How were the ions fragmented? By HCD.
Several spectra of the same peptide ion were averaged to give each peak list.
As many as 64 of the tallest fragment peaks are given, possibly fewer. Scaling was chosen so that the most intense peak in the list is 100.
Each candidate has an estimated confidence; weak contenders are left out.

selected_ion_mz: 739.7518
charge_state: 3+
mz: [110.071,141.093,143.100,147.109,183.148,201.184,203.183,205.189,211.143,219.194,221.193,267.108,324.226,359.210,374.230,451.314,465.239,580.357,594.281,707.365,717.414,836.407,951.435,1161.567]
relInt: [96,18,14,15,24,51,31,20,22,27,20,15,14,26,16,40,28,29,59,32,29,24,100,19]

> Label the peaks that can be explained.
m/z 451.31: y1
m/z 580.36: y2
m/z 717.41: y3
m/z 359.21: y3++
m/z 465.24: b1
m/z 594.28: b2
m/z 707.37: b3
m/z 836.41: b4
m/z 951.44: b5
m/z 1161.57: b7
m/z 183.15: internal PL-CO
m/z 211.14: internal PL
m/z 267.11: internal HE
m/z 324.23: internal PLI
m/z 110.07: imm(H)

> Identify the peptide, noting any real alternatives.
[iTRAQ8plex]-C[Carbamidomethyl]ELEDPLILIHEK[iTRAQ8plex]
Match probability: 0.99
Other possibilities: none close